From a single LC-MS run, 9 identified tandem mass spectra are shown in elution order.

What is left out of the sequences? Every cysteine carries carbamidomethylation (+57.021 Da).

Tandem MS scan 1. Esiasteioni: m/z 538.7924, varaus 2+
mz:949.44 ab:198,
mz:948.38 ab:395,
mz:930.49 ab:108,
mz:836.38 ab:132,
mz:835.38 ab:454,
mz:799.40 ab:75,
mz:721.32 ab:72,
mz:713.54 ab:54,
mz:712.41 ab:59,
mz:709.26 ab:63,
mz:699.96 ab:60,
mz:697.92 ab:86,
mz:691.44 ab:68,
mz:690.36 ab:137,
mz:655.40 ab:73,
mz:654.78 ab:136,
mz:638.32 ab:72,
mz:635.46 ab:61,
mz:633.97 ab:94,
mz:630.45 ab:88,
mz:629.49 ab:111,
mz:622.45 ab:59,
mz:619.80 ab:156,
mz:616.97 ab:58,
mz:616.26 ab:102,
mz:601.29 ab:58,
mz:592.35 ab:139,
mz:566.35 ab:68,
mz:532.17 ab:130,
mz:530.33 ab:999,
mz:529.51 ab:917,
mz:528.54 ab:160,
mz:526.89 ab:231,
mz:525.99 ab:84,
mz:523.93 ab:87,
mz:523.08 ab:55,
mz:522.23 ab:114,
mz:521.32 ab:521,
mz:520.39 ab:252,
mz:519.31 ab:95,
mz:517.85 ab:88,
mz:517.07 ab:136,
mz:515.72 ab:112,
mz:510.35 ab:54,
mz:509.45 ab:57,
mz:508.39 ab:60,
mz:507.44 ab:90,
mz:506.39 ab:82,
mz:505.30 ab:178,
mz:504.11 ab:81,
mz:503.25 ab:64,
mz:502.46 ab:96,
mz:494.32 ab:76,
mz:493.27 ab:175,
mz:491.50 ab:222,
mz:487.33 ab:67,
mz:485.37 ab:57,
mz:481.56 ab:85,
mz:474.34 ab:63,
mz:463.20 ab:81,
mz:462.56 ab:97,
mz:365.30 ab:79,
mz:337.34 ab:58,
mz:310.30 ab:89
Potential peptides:
  KLNEVQSMK | very strong
Fragment matches: 365.30 = y3 +SMK; 493.27 = y4 +Q; 592.35 = y5 +V; 721.32 = y6 +E; 835.38 = y7 +N; 948.38 = y8 +L; 485.37 = b4; 712.41 = b6 +VQ; 799.40 = b7 +S; 930.49 = b8 +M; 566.35 = b5-H2O; 529.51 = parent-H2O^2; 494.32 = y4 iso1; 836.38 = y7 iso1; 949.44 = y8 iso1

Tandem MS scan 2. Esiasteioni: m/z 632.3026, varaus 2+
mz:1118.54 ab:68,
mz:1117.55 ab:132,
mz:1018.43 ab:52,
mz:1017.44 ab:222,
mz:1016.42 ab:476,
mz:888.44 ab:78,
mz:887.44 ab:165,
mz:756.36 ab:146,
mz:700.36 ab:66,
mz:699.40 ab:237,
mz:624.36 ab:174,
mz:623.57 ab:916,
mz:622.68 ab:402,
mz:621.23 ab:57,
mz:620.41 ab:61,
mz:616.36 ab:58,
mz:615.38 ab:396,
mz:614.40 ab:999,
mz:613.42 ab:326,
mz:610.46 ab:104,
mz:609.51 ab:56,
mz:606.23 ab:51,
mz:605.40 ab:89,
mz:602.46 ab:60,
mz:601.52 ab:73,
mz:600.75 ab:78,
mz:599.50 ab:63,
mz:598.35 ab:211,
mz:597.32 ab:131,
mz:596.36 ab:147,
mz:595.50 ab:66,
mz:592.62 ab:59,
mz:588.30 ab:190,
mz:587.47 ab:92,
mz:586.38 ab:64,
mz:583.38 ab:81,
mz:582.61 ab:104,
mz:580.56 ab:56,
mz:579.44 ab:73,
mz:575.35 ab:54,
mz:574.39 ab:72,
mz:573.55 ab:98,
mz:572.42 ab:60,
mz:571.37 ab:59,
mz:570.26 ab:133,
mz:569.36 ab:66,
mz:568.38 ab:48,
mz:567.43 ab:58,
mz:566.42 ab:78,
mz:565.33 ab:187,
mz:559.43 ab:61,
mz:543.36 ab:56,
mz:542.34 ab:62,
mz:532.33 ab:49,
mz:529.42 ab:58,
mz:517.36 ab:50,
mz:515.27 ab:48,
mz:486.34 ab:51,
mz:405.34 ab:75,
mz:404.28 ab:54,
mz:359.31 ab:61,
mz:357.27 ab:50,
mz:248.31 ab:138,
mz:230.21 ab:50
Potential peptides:
  RAENVEGMETK | very strong
Fragment matches: 248.31 = y2 +TK; 565.33 = y5 +GME; 357.27 = b3 +RAE; 570.26 = b5 +NV; 699.40 = b6 +E; 756.36 = b7 +G; 887.44 = b8 +M; 1016.42 = b9 +E; 1117.55 = b10 +T; 230.21 = y2-H2O; 359.31 = y3-H2O; 542.34 = a5; 623.57 = parent-H2O^2; 566.42 = y5 iso1; 571.37 = b5 iso1; 700.36 = b6 iso1; 888.44 = b8 iso1; 1017.44 = b9 iso1; 1118.54 = b10 iso1

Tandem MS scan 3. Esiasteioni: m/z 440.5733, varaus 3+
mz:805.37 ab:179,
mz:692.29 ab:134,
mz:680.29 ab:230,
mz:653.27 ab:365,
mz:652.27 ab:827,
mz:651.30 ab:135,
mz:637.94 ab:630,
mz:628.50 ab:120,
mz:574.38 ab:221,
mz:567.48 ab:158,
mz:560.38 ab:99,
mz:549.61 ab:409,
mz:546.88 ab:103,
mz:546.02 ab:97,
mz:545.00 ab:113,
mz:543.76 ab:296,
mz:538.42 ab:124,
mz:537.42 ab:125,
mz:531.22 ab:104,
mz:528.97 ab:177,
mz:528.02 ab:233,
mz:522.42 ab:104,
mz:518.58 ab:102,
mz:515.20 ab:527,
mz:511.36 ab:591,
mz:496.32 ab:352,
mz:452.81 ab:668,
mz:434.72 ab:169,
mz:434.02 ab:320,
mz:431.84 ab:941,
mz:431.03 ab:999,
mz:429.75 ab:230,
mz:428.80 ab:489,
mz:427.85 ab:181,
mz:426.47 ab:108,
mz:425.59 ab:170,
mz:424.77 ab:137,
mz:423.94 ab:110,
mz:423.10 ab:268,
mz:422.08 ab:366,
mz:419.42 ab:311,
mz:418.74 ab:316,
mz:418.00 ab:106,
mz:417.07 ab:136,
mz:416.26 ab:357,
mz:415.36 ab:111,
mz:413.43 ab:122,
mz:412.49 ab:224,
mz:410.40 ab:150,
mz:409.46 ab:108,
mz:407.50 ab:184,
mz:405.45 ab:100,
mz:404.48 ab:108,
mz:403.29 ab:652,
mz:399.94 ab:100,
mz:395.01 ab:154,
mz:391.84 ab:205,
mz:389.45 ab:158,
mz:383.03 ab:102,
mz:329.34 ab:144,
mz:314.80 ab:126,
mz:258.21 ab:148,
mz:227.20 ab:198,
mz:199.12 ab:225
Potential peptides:
  SRPTSYIVSPGR | very strong
Fragment matches: 329.34 = y3 +PGR; 416.26 = y4 +S; 515.20 = y5 +V; 628.50 = y6 +I; 314.80 = y6^2; 692.29 = b6; 805.37 = b7 +I; 403.29 = b7^2; 452.81 = b8^2 +V; 496.32 = b9^2 +S; 434.72 = parent-H2O^3; 417.07 = y4 iso1

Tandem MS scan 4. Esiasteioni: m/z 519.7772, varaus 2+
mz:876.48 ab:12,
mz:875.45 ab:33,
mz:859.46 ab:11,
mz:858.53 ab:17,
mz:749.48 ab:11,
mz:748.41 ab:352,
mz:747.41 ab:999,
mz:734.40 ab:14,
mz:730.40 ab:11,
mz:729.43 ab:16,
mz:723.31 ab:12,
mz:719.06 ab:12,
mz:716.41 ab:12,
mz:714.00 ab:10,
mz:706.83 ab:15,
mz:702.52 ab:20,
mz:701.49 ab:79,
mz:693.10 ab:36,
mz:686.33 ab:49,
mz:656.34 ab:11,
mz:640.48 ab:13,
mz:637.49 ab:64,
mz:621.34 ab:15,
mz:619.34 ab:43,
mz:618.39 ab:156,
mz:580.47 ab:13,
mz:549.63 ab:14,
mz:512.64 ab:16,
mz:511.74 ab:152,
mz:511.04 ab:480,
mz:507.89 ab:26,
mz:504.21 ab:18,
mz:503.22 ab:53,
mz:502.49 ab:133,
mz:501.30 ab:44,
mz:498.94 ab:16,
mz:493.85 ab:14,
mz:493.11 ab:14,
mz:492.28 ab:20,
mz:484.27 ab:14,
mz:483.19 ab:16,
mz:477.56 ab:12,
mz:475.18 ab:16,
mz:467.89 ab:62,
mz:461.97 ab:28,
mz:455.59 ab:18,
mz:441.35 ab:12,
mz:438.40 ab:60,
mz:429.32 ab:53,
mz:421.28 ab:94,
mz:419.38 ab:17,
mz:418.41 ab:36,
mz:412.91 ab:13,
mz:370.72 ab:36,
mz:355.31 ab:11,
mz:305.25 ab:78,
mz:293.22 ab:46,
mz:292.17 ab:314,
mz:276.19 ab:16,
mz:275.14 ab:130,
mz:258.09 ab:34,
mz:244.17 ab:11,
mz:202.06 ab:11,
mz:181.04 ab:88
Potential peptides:
  YQEVTIGTK | very strong
Fragment matches: 305.25 = y3 +GTK; 418.41 = y4 +I; 618.39 = y6 +VT; 747.41 = y7 +E; 438.40 = y8^2 +Q; 292.17 = b2 +YQ; 421.28 = b3 +E; 501.30 = y5-H2O; 429.32 = y8-H2O^2; 275.14 = b2-NH3; 503.22 = b4-NH3; 492.28 = a4; 511.04 = parent-H2O^2; 511.74 = parent-NH3^2; 504.21 = b4-NH3 iso1; 619.34 = y6 iso1; 748.41 = y7 iso1

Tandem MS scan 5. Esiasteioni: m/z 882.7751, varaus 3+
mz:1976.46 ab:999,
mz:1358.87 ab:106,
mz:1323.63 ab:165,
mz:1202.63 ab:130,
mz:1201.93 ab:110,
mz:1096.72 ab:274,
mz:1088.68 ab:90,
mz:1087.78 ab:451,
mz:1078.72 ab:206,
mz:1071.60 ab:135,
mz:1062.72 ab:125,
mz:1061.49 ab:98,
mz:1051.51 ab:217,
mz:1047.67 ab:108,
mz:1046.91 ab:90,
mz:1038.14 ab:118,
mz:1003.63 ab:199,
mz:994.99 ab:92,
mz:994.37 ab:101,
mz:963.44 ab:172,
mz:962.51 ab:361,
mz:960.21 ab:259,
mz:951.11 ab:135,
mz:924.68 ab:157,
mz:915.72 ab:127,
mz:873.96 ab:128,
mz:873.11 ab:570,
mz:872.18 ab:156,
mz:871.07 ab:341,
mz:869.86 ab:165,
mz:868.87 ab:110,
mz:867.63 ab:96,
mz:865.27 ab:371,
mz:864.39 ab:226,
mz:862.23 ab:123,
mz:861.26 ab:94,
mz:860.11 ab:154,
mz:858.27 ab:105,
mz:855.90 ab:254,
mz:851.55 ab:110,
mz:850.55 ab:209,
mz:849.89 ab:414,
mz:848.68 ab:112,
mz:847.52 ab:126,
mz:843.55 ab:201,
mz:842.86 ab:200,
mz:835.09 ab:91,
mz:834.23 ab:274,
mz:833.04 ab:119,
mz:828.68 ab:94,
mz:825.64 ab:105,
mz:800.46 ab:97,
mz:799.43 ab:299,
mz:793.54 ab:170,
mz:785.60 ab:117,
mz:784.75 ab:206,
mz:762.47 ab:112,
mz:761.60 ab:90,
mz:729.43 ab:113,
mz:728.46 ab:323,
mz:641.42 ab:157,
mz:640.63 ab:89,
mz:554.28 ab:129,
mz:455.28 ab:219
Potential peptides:
  QYNVQSGQTHSLLEVYASSVPNPK | strong
Fragment matches: 455.28 = y4; 554.28 = y5 +V; 641.42 = y6 +S; 728.46 = y7 +S; 799.43 = y8 +A; 962.51 = y9 +Y; 1061.49 = y10 +V; 871.07 = y16^2; 1071.60 = y20^2; 793.54 = b14^2; 842.86 = b15^2 +V; 924.68 = b16^2 +Y; 960.21 = b17^2 +A; 1003.63 = b18^2 +S; 1046.91 = b19^2 +S; 1096.72 = b20^2 +V; 1201.93 = b22^2 +PN; 1062.72 = y20-H2O^2; 951.11 = b17-H2O^2; 1038.14 = b19-H2O^2; 1087.78 = b20-H2O^2; 729.43 = y7 iso1; 800.46 = y8 iso1; 963.44 = y9 iso1

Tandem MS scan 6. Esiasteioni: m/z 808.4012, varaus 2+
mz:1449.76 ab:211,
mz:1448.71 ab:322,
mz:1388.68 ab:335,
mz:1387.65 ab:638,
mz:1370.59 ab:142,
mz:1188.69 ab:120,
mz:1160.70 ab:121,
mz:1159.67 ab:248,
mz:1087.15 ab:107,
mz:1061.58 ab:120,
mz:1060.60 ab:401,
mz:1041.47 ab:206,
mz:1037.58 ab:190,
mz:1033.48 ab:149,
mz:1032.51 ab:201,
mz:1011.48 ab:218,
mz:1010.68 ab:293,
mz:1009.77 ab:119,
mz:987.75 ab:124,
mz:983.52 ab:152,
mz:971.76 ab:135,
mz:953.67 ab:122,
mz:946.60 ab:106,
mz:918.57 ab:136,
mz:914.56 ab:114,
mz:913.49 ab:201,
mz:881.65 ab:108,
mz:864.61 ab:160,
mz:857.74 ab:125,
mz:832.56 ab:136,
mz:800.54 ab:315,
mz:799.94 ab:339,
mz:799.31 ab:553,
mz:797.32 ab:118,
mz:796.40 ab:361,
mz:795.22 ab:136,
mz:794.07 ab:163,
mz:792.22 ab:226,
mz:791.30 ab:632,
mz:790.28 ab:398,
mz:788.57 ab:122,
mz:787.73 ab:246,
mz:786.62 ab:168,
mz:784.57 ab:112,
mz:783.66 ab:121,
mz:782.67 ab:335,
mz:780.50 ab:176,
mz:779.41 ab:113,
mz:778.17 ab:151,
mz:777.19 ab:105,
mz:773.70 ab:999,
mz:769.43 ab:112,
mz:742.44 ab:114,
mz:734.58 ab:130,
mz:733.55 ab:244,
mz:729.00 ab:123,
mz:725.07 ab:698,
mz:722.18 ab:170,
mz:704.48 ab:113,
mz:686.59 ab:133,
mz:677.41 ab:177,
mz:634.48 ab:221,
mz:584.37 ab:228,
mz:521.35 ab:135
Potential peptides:
  LQSLNTFNNPEEPI | strong
Fragment matches: 584.37 = y5; 1060.60 = y9; 918.57 = b8; 1032.51 = b9 +N; 1387.65 = b12 +PEE; 1370.59 = b12-NH3; 799.31 = parent-H2O^2; 1033.48 = b9 iso1; 1061.58 = y9 iso1; 1388.68 = b12 iso1

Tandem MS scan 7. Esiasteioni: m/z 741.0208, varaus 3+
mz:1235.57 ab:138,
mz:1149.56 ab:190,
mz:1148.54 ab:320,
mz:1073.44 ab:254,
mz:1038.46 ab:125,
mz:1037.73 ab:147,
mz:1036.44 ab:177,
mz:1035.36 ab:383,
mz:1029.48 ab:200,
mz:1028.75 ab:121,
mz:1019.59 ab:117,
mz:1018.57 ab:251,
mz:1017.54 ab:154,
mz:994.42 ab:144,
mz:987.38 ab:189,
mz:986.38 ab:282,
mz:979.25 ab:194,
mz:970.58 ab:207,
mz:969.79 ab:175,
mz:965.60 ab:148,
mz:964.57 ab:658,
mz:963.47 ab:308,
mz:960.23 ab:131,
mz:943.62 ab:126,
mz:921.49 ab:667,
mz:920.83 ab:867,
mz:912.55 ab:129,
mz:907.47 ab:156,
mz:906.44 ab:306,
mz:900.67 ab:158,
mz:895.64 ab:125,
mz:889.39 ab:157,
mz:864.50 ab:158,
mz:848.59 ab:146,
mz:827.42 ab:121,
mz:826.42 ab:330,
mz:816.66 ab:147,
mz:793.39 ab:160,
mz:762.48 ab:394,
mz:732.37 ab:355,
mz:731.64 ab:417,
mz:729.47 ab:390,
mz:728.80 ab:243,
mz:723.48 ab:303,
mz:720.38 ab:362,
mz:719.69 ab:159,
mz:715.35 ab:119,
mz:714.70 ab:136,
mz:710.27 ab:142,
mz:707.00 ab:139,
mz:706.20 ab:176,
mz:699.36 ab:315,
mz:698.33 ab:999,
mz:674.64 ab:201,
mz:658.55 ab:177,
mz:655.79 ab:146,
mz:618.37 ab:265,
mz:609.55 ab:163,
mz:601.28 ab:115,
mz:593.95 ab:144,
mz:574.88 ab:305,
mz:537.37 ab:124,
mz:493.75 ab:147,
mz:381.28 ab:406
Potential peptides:
  YTALNTEIELSCQPGYSFK | very strong
Fragment matches: 381.28 = y3 +SFK; 601.28 = y5 +GY; 698.33 = y6 +P; 826.42 = y7 +Q; 986.38 = y8 +C; 493.75 = y8^2; 1073.44 = y9 +S; 537.37 = y9^2; 593.95 = y10^2 +L; 658.55 = y11^2 +E; 714.70 = y12^2 +I; 943.62 = y16^2; 979.25 = y17^2 +A; 793.39 = b7; 906.44 = b8 +I; 1035.36 = b9 +E; 1148.54 = b10 +L; 574.88 = b10^2; 1235.57 = b11 +S; 618.37 = b11^2; 762.48 = b13^2 +CQ; 920.83 = b16^2 +PGY; 964.57 = b17^2 +S; 1038.46 = b18^2 +F; 889.39 = b8-NH3; 699.36 = y6 iso1; 827.42 = y7 iso1; 907.47 = b8 iso1; 987.38 = y8 iso1; 1036.44 = b9 iso1; 1149.56 = b10 iso1

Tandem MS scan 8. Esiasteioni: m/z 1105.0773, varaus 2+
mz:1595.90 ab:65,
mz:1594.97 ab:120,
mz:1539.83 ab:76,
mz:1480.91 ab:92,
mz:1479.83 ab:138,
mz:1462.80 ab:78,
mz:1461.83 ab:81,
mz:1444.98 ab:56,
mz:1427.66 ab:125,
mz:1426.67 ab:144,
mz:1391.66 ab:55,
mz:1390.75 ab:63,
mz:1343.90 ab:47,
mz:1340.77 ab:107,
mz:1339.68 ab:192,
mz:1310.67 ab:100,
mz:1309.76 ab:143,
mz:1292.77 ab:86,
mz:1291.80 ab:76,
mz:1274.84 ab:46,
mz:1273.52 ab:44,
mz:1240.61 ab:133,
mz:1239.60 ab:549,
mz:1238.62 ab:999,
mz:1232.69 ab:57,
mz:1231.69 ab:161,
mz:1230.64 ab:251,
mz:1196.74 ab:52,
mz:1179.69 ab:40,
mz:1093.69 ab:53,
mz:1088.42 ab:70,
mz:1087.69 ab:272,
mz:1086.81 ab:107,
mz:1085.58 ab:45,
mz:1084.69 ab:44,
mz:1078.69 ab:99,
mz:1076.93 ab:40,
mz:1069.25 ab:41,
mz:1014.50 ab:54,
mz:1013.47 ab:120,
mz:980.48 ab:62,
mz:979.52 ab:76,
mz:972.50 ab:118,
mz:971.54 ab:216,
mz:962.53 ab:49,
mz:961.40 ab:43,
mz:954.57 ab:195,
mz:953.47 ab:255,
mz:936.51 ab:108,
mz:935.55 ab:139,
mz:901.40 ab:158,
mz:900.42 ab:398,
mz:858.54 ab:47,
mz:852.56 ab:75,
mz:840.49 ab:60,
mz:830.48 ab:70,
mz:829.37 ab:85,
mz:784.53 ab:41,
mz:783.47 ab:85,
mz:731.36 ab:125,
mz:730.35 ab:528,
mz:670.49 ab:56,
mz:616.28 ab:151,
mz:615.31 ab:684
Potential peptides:
  ILISDQLSTPGAIAVDPNNDR | very strong
Fragment matches: 615.31 = y5; 730.35 = y6 +D; 829.37 = y7 +V; 900.42 = y8 +A; 1013.47 = y9 +I; 1084.69 = y10 +A; 1238.62 = y12 +PG; 1339.68 = y13 +T; 1426.67 = y14 +S; 1539.83 = y15 +L; 935.55 = y18^2 +SDQ; 783.47 = b7; 971.54 = b9 +ST; 1196.74 = b12 +PGA; 1309.76 = b13 +I; 1479.83 = b15 +AV; 1594.97 = b16 +D; 852.56 = b8-H2O; 953.47 = b9-H2O; 1179.69 = b12-NH3; 1291.80 = b13-H2O; 1292.77 = b13-NH3; 1461.83 = b15-H2O; 616.28 = y5 iso1; 731.36 = y6 iso1; 784.53 = b7 iso1; 901.40 = y8 iso1; 972.50 = b9 iso1; 1014.50 = y9 iso1; 1239.60 = y12 iso1; 1310.67 = b13 iso1; 1340.77 = y13 iso1; 1427.66 = y14 iso1; 1480.91 = b15 iso1; 1595.90 = b16 iso1

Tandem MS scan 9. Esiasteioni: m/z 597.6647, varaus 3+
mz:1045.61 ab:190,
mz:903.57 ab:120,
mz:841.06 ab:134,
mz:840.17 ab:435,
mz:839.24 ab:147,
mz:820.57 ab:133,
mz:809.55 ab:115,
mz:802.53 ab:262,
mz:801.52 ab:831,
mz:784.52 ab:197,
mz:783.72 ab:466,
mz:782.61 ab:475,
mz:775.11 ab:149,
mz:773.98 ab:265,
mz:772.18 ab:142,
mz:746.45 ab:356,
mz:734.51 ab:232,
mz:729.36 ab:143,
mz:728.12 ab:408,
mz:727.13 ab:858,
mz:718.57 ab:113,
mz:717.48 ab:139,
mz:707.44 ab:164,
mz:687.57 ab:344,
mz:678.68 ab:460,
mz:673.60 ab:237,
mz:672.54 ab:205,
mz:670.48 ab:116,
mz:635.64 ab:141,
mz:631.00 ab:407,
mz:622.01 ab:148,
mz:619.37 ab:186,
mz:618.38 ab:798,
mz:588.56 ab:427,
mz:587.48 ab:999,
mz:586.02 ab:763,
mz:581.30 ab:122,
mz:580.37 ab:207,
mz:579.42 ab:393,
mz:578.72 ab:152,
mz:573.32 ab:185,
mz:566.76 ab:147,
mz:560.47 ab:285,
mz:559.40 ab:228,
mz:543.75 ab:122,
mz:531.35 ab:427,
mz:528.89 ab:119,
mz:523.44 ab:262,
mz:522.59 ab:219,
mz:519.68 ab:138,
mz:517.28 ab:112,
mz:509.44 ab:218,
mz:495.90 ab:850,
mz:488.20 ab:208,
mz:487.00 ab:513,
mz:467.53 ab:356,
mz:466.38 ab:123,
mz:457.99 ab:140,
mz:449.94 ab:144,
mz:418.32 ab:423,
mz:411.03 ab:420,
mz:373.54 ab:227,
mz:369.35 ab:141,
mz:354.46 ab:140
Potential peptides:
  KGIFILEPFQSLENR | very strong
Fragment matches: 418.32 = y3 +ENR; 531.35 = y4 +L; 618.38 = y5 +S; 746.45 = y6 +Q; 495.90 = y8^2 +PF; 560.47 = y9^2 +E; 673.60 = y11^2 +IL; 559.40 = b5; 672.54 = b6 +L; 801.52 = b7 +E; 449.94 = b8^2 +P; 1045.61 = b9 +F; 523.44 = b9^2; 587.48 = b10^2 +Q; 631.00 = b11^2 +S; 687.57 = b12^2 +L; 622.01 = b11-H2O^2; 619.37 = y5 iso1; 802.53 = b7 iso1

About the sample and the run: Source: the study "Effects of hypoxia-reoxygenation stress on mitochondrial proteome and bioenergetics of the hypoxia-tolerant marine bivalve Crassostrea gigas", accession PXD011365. organism=Magallana gigas. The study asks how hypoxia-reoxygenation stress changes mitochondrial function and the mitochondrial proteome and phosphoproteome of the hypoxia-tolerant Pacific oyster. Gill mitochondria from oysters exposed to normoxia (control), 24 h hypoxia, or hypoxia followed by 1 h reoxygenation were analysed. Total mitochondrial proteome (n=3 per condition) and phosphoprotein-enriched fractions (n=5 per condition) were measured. Sample conditions: material: gill mitochondria; extract: phosphoprotein-enriched mitochondrial proteins. For digestion, trypsin was used. Ion dissociation was performed by CID. Expect fragment mass errors of up to 0.5 m/z.